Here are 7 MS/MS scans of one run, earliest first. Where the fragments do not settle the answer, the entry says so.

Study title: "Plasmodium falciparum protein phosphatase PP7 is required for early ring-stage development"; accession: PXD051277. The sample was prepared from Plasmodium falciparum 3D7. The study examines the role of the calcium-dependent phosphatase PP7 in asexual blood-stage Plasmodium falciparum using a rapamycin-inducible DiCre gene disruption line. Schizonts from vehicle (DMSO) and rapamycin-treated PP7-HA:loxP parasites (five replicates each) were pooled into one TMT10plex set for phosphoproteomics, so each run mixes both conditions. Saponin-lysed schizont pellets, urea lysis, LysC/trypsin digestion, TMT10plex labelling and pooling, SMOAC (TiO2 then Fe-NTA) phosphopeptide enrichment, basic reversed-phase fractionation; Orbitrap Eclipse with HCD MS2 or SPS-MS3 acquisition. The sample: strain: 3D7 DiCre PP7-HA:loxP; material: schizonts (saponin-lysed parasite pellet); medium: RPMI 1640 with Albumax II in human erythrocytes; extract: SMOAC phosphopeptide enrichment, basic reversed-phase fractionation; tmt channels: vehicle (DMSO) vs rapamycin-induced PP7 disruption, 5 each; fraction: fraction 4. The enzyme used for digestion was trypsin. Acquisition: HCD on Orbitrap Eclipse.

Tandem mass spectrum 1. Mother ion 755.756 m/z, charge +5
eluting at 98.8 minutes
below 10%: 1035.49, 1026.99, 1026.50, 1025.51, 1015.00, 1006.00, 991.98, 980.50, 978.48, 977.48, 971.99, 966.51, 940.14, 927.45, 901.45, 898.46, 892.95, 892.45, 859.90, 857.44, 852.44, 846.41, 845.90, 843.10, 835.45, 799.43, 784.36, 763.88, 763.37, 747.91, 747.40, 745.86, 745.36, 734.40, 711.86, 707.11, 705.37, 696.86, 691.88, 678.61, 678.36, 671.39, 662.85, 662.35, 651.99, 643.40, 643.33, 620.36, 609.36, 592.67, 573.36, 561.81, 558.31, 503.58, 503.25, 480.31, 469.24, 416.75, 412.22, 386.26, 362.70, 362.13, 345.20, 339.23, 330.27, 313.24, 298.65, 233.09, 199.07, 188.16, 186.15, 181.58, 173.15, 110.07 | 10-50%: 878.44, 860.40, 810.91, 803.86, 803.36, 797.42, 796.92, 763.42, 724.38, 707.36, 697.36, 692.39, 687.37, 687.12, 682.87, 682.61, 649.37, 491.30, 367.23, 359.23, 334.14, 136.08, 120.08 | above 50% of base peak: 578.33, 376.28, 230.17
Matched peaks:
| m/z | ion |
|---|---|
| 376.28 | y1 |
| 491.30 | y2 |
| 578.33 | y3 |
| 649.37 | y4 |
| 763.42 | y5 |
| 878.44 | y6 |
| 1025.51 | y7 |
| 691.88 | y8²⁺ |
| 799.43 | y10²⁺ |
| 367.23 | b1 |
| 480.31 | b2 |
| 609.36 | b3 |
| 724.38 | b4 |
| 362.70 | b4²⁺ |
| 966.51 | b6 |
| 561.81 | b7²⁺ |
| 662.35 | b9²⁺ |
| 803.36 | b11²⁺ |
| 859.90 | b12²⁺ |
| 747.40 | y9-NH3²⁺ |
| 898.46 | y12-H3PO4²⁺ |
| 696.86 | b10-H3PO4²⁺ |
| 810.91 | b12-H3PO4²⁺ |
| 892.45 | b13-H3PO4²⁺ |
| 339.23 | a1 |
| 573.36 | int SQK(+229.16) |
| 620.36 | int K(+229.16)FD |
| 734.40 | int K(+229.16)FDN |
| 110.07 | H immonium |
| 120.08 | F immonium |
| 136.08 | Y immonium |
| 230.17 | intact tag |
| 662.85 | b9²⁺ isotope |
| 692.39 | y8²⁺ isotope |
| 697.36 | b10-H3PO4²⁺ isotope |
| 747.91 | y9-NH3²⁺ isotope |
| 803.86 | b11²⁺ isotope |
| 860.40 | b12²⁺ isotope |
| 892.95 | b13-H3PO4²⁺ isotope |
Sequence: (+229.16)-HLEDLERSNS(+79.97)DIYS(+79.97)ESQK(+229.16)FDNASDK(+229.16) (60%); or (+229.16)-HLEDLERSNS(+79.97)DIYSES(+79.97)QK(+229.16)FDNASDK(+229.16) (30%); or (+229.16)-HLEDLERS(+79.97)NSDIYS(+79.97)ESQK(+229.16)FDNASDK(+229.16) (5%)

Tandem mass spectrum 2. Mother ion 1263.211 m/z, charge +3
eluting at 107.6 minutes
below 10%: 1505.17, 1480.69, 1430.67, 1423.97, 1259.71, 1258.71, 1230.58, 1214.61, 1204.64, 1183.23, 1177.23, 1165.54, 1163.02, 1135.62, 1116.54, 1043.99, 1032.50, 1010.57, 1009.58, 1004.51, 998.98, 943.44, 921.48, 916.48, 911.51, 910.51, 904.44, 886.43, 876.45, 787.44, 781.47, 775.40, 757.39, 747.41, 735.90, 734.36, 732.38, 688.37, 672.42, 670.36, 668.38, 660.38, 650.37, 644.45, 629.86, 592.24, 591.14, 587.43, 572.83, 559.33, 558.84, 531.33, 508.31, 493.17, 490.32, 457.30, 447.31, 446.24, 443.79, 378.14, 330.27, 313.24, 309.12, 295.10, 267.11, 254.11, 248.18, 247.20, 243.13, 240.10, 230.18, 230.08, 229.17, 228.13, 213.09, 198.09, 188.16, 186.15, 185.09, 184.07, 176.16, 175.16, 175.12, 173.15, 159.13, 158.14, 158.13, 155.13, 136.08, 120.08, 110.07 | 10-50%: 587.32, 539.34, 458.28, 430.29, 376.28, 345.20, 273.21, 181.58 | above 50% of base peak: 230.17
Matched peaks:
| m/z | ion |
|---|---|
| 376.28 | y1 |
| 539.34 | y2 |
| 668.38 | y3 |
| 781.47 | y4 |
| 910.51 | y5 |
| 1009.58 | y6 |
| 345.20 | b1 |
| 458.28 | b2 |
| 587.32 | b3 |
| 688.37 | b4 |
| 775.40 | b5 |
| 904.44 | b6 |
| 1032.50 | b7 |
| 650.37 | y3-H2O |
| 1135.62 | y8-H3PO4 |
| 670.36 | b4-H2O |
| 757.39 | b5-H2O |
| 886.43 | b6-H2O |
| 430.29 | a2 |
| 559.33 | a3 |
| 660.38 | a4 |
| 747.41 | a5 |
| 876.45 | a6 |
| 1004.51 | a7 |
| 228.13 | int LN |
| 230.08 | int ND |
| 243.13 | int IE |
| 120.08 | F immonium |
| 136.08 | Y immonium |
| 230.17 | intact tag |
| 911.51 | y5 isotope |
| 1010.57 | y6 isotope |
Sequence: (+229.16)-DIETSEQM(+15.99)NSLNDFSRC(+57.02)DS(+79.97)GS(+79.97)VELEYK(+229.16) (35%); or (+229.16)-DIETSEQM(+15.99)NS(+79.97)LNDFSRC(+57.02)DSGS(+79.97)VELEYK(+229.16) (25%); or (+229.16)-DIETSEQM(+15.99)NS(+79.97)LNDFSRC(+57.02)DS(+79.97)GSVELEYK(+229.16) (15%); or (+229.16)-DIETSEQM(+15.99)NSLNDFS(+79.97)RC(+57.02)DSGS(+79.97)VELEYK(+229.16) (10%)

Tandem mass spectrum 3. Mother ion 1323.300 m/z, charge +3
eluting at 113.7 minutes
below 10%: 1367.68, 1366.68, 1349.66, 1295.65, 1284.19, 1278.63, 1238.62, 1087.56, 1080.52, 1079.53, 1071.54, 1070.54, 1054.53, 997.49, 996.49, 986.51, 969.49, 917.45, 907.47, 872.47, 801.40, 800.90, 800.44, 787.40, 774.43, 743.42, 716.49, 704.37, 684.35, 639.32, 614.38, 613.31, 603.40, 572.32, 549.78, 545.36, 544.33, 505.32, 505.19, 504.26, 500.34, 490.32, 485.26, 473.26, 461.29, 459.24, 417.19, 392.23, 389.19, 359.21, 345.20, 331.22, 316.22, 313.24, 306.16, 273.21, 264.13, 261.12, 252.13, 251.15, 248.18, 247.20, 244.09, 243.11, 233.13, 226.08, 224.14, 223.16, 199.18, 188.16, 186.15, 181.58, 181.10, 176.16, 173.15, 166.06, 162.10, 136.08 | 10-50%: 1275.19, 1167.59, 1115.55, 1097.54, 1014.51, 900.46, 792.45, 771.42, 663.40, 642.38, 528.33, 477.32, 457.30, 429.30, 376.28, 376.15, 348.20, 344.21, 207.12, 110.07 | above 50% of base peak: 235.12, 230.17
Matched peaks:
| m/z | ion |
|---|---|
| 376.28 | y1 |
| 477.32 | y2 |
| 663.40 | y3 |
| 792.45 | y4 |
| 907.47 | y5 |
| 1070.54 | y6 |
| 1167.59 | y7 |
| 1238.62 | y8 |
| 1367.68 | y9 |
| 344.21 | b1 |
| 457.30 | b2 |
| 528.33 | b3 |
| 642.38 | b4 |
| 771.42 | b5 |
| 900.46 | b6 |
| 1014.51 | b7 |
| 1115.55 | b8 |
| 774.43 | y4-H2O |
| 1349.66 | y9-H2O |
| 996.49 | b7-H2O |
| 997.49 | b7-NH3 |
| 1097.54 | b8-H2O |
| 1295.65 | b10-H3PO4 |
| 1366.68 | b11-H3PO4 |
| 800.90 | b13-H3PO4²⁺ |
| 316.22 | a1 |
| 429.30 | a2 |
| 500.34 | a3 |
| 614.38 | a4 |
| 743.42 | a5 |
| 872.47 | a6 |
| 986.51 | a7 |
| 1087.56 | a8 |
| 207.12 | int PH-CO |
| 223.16 | int HL-CO |
| 226.08 | int NE-H2O |
| 233.13 | int PY-CO |
| 235.12 | int PH |
| 243.11 | int NQ |
| 244.09 | int NE |
| 251.15 | int HL |
| 261.12 | int PY |
| 306.16 | int APH |
| 348.20 | int PHL |
| 376.15 | int PYD |
| 461.29 | int PHLI |
| 505.19 | int PYDE |
| 704.37 | int PHLIEN |
| 110.07 | H immonium |
| 136.08 | Y immonium |
| 230.17 | intact tag |
| 1071.54 | y6 isotope |
Sequence: (+229.16)-NLANEENTPT(+79.97)APHLIENQYAAEAPYDEWTK(+229.16) (80%); or (+229.16)-NLANEENT(+79.97)PTAPHLIENQYAAEAPYDEWTK(+229.16) (15%)

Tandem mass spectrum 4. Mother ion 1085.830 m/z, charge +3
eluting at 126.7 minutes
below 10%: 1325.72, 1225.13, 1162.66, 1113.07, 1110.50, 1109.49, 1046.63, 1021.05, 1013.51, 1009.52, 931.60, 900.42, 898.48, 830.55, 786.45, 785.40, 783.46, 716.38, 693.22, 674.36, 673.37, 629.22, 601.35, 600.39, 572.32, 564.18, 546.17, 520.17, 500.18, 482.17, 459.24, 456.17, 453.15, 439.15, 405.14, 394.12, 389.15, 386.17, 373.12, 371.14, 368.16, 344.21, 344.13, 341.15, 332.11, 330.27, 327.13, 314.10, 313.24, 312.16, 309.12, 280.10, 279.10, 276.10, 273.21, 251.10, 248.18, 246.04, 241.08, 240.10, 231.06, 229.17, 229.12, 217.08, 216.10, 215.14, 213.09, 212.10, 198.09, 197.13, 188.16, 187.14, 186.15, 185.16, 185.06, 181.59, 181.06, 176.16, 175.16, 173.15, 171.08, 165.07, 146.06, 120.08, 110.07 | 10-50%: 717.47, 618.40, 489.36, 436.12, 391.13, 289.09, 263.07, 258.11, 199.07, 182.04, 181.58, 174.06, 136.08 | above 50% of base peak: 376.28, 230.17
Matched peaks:
| m/z | ion |
|---|---|
| 376.28 | y1 |
| 489.36 | y2 |
| 618.40 | y3 |
| 717.47 | y4 |
| 830.55 | y5 |
| 931.60 | y6 |
| 1046.63 | y7 |
| 174.06 | b1 |
| 289.09 | b2 |
| 436.12 | b3 |
| 564.18 | b4 |
| 693.22 | b5 |
| 600.39 | y3-H2O |
| 572.32 | y8-H2O²⁺ |
| 500.18 | b4-CH4SO |
| 546.17 | b4-H2O |
| 629.22 | b5-CH4SO |
| 146.06 | a1 |
| 314.10 | int DDT-H2O |
| 332.11 | int DDT |
| 368.16 | int QEQ-H2O |
| 386.17 | int QEQ |
| 391.13 | int DM(+15.99)Q |
| 394.12 | int DDY |
| 405.14 | int M(+15.99)QE |
| 520.17 | int DM(+15.99)QE |
| 601.35 | int DK(+229.16)GA |
| 136.08 | Y immonium |
| 230.17 | intact tag |
Sequence: (+42.01)-MDM(+15.99)QEQIS(+79.97)DK(+229.16)GADDYDDTLVELK(+229.16) (85%); or (+42.01)-MDM(+15.99)QEQISDK(+229.16)GADDY(+79.97)DDTLVELK(+229.16) (15%)

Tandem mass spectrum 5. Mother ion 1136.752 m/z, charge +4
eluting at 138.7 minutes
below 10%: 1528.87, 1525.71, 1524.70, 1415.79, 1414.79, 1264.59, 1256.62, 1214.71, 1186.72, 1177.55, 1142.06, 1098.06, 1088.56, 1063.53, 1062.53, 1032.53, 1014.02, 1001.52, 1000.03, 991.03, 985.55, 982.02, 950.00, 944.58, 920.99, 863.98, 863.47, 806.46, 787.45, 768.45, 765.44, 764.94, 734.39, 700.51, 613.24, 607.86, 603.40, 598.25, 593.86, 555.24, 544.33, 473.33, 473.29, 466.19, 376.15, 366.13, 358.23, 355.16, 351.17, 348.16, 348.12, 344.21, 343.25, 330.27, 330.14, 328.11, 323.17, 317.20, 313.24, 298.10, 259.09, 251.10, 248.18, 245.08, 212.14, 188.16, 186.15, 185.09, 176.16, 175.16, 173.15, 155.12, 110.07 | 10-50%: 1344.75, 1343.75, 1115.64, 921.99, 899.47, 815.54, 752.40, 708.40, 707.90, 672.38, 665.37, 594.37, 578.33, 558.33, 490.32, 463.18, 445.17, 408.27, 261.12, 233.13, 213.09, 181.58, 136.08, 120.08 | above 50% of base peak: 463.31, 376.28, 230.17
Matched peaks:
| m/z | ion |
|---|---|
| 376.28 | y1 |
| 463.31 | y2 |
| 578.33 | y3 |
| 665.37 | y4 |
| 752.40 | y5 |
| 899.47 | y6 |
| 1062.53 | y7 |
| 1177.55 | y8 |
| 1264.59 | y9 |
| 1524.70 | y11 |
| 343.25 | b1 |
| 700.51 | b2 |
| 815.54 | b3 |
| 408.27 | b3²⁺ |
| 944.58 | b4 |
| 1115.64 | b6 |
| 558.33 | b6²⁺ |
| 1214.71 | b7 |
| 607.86 | b7²⁺ |
| 1343.75 | b8 |
| 672.38 | b8²⁺ |
| 1414.79 | b9 |
| 707.90 | b9²⁺ |
| 734.39 | y5-H2O |
| 863.47 | b12-H3PO4²⁺ |
| 920.99 | b13-H3PO4²⁺ |
| 1014.02 | b15-H3PO4²⁺ |
| 1186.72 | a7 |
| 185.09 | int DP-CO |
| 213.09 | int DP |
| 233.13 | int PY-CO |
| 245.08 | int DE |
| 251.10 | int YS |
| 259.09 | int EE |
| 261.12 | int PY |
| 330.14 | int PYS-H2O |
| 348.12 | int YSD-H2O |
| 348.16 | int PYS |
| 366.13 | int YSD |
| 376.15 | int DPY |
| 463.18 | int DPYS |
| 473.29 | int K(+229.16)D |
| 120.08 | F immonium |
| 136.08 | Y immonium |
| 230.17 | intact tag |
| 863.98 | b12-H3PO4²⁺ isotope |
| 1063.53 | y7 isotope |
| 1344.75 | b8 isotope |
| 1415.79 | b9 isotope |
| 1525.71 | y11 isotope |
Sequence: (+229.16)-LK(+229.16)DEGNVEALT(+79.97)DDGEEGS(+79.97)INEADPYSDYFSSDSK(+229.16) (90%); or (+229.16)-LK(+229.16)DEGNVEALT(+79.97)DDGEEGSINEADPY(+79.97)SDYFSSDSK(+229.16) (10%)

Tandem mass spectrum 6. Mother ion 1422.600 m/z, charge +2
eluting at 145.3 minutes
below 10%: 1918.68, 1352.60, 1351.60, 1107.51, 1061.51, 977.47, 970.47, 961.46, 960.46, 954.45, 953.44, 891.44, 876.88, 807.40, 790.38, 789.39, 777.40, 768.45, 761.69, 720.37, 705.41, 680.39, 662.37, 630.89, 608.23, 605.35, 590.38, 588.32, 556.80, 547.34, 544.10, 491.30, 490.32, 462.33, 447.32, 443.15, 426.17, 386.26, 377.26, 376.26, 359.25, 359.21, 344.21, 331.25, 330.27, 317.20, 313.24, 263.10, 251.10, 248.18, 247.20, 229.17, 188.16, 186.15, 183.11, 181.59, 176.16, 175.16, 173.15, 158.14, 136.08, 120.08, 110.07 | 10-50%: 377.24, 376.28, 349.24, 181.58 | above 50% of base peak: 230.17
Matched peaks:
| m/z | ion |
|---|---|
| 376.28 | y1 |
| 491.30 | y2 |
| 605.35 | y3 |
| 720.37 | y4 |
| 807.40 | y5 |
| 970.47 | y6 |
| 377.24 | b1 |
| 490.32 | b2 |
| 547.34 | b3 |
| 662.37 | b4 |
| 777.40 | b5 |
| 891.44 | b6 |
| 1107.51 | b8 |
| 359.25 | y1-NH3 |
| 588.32 | y3-NH3 |
| 789.39 | y5-H2O |
| 790.38 | y5-NH3 |
| 953.44 | y6-NH3 |
| 960.46 | b7-H2O |
| 1351.60 | b10-H2O |
| 349.24 | a1 |
| 462.33 | a2 |
| 251.10 | int YS |
| 263.10 | int FD |
| 120.08 | F immonium |
| 136.08 | Y immonium |
| 230.17 | intact tag |
| 954.45 | y6-NH3 isotope |
| 961.46 | b7-H2O isotope |
Sequence: (+229.16)-FLGDDNSEFDFY(+79.97)DYSDNDK(+229.16) (75%); or (+229.16)-FLGDDNS(+79.97)EFDFYDYSDNDK(+229.16) (25%)

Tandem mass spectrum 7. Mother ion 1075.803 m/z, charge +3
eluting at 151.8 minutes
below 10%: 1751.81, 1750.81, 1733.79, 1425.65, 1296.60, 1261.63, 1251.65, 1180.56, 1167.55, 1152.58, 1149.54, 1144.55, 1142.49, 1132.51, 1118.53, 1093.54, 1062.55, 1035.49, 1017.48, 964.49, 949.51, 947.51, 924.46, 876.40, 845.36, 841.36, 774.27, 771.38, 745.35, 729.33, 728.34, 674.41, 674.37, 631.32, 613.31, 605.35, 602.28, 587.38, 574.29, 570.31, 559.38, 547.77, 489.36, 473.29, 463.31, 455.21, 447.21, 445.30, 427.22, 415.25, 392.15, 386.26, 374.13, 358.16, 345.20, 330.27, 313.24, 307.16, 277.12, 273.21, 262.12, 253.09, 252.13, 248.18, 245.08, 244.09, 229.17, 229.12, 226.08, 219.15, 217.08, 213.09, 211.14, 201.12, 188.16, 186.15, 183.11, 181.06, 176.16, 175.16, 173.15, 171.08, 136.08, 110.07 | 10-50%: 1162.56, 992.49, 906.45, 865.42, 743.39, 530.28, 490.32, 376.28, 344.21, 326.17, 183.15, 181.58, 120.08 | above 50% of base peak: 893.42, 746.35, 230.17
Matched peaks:
| m/z | ion |
|---|---|
| 376.28 | y1 |
| 490.32 | y2 |
| 605.35 | y3 |
| 344.21 | b1 |
| 415.25 | b2 |
| 530.28 | b3 |
| 631.32 | b4 |
| 746.35 | b5 |
| 893.42 | b6 |
| 992.49 | b7 |
| 1093.54 | b8 |
| 473.29 | y2-NH3 |
| 674.37 | y4-H3PO4 |
| 841.36 | y5-H2O |
| 924.46 | y6-H3PO4 |
| 1167.55 | y8-H3PO4 |
| 613.31 | b4-H2O |
| 728.34 | b5-H2O |
| 729.33 | b5-NH3 |
| 1162.56 | b9-H3PO4 |
| 1261.63 | b10-H3PO4 |
| 865.42 | a6 |
| 964.49 | a7 |
| 183.11 | int VT-H2O |
| 183.15 | int PL-CO |
| 201.12 | int VT |
| 211.14 | int PL |
| 217.08 | int DT |
| 226.08 | int NE-H2O |
| 229.12 | int LD |
| 244.09 | int NE |
| 245.08 | int DE |
| 262.12 | int FN |
| 277.12 | int EF |
| 326.17 | int PLD |
| 358.16 | int LDE |
| 374.13 | int DEF-H2O |
| 392.15 | int DEF |
| 455.21 | int PLDE |
| 602.28 | int PLDEF |
| 120.08 | F immonium |
| 136.08 | Y immonium |
| 230.17 | intact tag |
Sequence: (+229.16)-NADTDFVTS(+79.97)VPLDEFNEYSS(+79.97)DNK(+229.16) (50%); or (+229.16)-NADTDFVTSVPLDEFNEYS(+79.97)S(+79.97)DNK(+229.16) (30%); or (+229.16)-NADTDFVTS(+79.97)VPLDEFNEYS(+79.97)SDNK(+229.16) (10%)